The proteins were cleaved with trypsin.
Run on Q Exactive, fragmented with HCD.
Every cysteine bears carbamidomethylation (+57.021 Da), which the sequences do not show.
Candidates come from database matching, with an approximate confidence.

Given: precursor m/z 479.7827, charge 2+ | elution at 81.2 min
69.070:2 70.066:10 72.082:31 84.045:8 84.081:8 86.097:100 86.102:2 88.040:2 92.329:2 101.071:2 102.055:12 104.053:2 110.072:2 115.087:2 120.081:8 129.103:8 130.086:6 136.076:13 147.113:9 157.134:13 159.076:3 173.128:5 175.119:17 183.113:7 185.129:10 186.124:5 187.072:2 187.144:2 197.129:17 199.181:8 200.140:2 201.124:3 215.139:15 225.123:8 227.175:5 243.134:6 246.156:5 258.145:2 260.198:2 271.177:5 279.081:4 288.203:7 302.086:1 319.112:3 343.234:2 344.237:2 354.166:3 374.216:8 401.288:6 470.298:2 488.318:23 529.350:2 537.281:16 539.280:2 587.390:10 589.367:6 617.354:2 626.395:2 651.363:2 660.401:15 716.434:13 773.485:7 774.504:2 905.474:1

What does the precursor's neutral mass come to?
957.551 Da = 2 × (m/z − 1.00728).

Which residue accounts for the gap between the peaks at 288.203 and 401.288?
Gap 113.085: leucine or isoleucine (L/I), residue mass 113.084.

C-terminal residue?
Arginine [R].

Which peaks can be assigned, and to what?
y1+ 175.119, y2+ 288.203, y3+ 401.288, y4+ 488.318, y5+ 587.390, y6+ 716.434, b2+ 243.134, y2-NH3+ 271.177, b2-H2O+ 225.123, b3-H2O+ 354.166, a1+ 102.055, a2+ 215.139, int. SI-CO 173.128, int. SI-H2O 183.113, int. IL-CO 199.181, int. SI 201.124, int. IL 227.175, immonium V 72.082, immonium E-H2O 84.045, immonium L/I 86.097

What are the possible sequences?
1) ELEVSILR - 99%